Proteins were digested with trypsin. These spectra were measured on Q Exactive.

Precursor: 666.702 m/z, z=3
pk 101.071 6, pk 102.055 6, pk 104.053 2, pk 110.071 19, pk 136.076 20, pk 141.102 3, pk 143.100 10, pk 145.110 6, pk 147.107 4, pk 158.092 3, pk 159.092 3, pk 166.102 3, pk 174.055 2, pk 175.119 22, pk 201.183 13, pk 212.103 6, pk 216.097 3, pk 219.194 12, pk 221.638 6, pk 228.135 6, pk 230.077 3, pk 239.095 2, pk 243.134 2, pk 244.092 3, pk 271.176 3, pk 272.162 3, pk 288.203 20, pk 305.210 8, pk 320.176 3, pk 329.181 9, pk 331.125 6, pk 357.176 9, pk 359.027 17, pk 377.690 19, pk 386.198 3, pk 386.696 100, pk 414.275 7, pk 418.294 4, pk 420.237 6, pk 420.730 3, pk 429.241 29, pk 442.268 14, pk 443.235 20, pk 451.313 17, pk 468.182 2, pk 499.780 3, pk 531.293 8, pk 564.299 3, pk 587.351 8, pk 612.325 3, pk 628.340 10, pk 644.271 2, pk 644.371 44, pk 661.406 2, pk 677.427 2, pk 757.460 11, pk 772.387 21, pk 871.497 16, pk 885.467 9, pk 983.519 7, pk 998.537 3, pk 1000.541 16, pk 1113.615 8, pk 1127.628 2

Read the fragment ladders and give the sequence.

The precursor appears at m/z 666.702 with charge 3+; its neutral mass is 1997.084 Da.

The y ladder begins at 19.018 (water plus a proton) and is read from the C-terminus:
y1 175.119: +156.101 = R
y2 288.203: +113.084 = L/I
y(n) 587.351: +299.148 = possibly L/I + W (order not shown)
y(n) 644.371: +57.020 = G
y(n) 757.460: +113.089 = L/I
y(n) 871.497: +114.037 = N
y(n) 1000.541: +129.044 = E
y(n) 1113.615: +113.074 = L/I
Subtracting the last y ion from MH+: 884.48 = a stretch of undetermined residues

From a start of one proton (1.007), the b ions read from the N-terminal end:
b1 442.268: +441.261 = H with the terminal +304.21
b(n) 772.387: +330.119 = a stretch of undetermined residues
b(n) 885.467: +113.080 = L/I
b(n) 998.537: +113.070 = L/I

These steps get as far as (itraq8)-H(330.119 Da)LLENLG(299.148 Da)LR, leaving the gaps open. Mass does not tell L from I, so L stands for either.

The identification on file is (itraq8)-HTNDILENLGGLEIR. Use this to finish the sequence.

Gap 330.119 -> TND (330.118)
Gap 299.148 -> GLE (299.148)
Total: 1997.085 Da calculated, 1997.084 Da from the precursor.

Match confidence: 99%
Ions assigned: b4(2+) at 386.696, y6 at 644.371, y1 at 175.119, b4 at 772.387, b5(2+) at 443.235, y2 at 288.203, b4-18(2+) at 377.690, immonium H at 110.071, y8 at 871.497, y9 at 1000.541, b1 at 442.268, y7 at 757.460, b5 at 885.467, internal LEN at 357.176, b3(2+) at 329.181, cleaved tag at 305.210, y10 at 1113.615, y5 at 587.351, y9-17 at 983.519, a1 at 414.275, b1(2+) at 221.638, immonium E at 102.055, internal NL at 228.135, internal TND at 331.125, internal EN at 244.092, b8-18(2+) at 612.325, b7(2+) at 564.299, internal ND at 230.077, b3-18(2+) at 320.176, y1-17 at 158.092, internal TN at 216.097, y2-17 at 271.176, b6(2+) at 499.780, b2(2+) at 272.162, b6 at 998.537, internal LE at 243.134